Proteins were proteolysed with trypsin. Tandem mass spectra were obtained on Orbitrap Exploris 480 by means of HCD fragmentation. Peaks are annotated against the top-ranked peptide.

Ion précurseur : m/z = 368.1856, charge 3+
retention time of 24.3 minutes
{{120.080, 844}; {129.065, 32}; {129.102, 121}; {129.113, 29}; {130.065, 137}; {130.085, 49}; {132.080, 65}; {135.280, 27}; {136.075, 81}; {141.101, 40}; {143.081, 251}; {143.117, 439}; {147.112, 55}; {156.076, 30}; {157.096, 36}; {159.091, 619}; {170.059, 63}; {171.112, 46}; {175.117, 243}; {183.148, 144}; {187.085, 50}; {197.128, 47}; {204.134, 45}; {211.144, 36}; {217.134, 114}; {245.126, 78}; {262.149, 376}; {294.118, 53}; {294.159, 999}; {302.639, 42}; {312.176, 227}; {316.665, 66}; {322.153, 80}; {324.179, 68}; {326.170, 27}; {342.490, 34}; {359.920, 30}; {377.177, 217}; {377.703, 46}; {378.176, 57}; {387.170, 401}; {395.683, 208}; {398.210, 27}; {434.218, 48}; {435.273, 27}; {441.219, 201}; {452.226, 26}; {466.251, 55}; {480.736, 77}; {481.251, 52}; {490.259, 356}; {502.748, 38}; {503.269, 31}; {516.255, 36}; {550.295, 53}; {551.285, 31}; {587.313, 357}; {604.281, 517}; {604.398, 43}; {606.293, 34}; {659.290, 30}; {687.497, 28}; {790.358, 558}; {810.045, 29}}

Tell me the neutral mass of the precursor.
The calculation (m/z − 1.00728) × 3 returns 1101.535 Da.

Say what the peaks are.
175.12 -> y1 | 312.18 -> y2 | 441.22 -> y3 | 604.28 -> y4 | 790.36 -> y5 | 395.68 -> y5++ | 452.23 -> y6++ | 480.74 -> y7++ | 516.26 -> y8++ | 143.08 -> b2 | 387.17 -> y5-NH3++ | 481.25 -> b5-H2O | 129.11 -> imm R | 136.08 -> imm Y | 159.09 -> imm W

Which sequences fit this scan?
1) AAGIWYEHR | 99%

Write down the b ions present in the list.
b2.